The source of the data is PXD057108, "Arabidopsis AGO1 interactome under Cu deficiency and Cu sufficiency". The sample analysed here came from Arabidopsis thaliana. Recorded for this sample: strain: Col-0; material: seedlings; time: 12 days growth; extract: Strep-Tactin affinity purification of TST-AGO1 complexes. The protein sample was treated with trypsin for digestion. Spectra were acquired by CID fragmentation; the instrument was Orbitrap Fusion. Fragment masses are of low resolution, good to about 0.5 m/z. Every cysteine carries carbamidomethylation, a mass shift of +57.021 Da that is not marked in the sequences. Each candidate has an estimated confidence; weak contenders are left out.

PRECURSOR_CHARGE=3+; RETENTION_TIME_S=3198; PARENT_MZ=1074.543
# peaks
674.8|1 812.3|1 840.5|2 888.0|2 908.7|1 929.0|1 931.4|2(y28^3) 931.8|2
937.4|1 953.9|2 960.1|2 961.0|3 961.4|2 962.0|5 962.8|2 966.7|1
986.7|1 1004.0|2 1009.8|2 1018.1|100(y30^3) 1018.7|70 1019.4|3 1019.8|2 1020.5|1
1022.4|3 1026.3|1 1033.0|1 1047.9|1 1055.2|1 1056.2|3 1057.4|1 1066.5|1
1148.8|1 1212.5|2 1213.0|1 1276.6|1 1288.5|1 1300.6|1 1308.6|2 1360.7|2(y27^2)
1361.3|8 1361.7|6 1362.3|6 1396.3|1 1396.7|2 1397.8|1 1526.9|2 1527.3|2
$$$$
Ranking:
1. AVPYAPTVEADTGTGTQPAGKLESISAMPAYK - 0.60
Precursor neutral mass: 3220.607 Da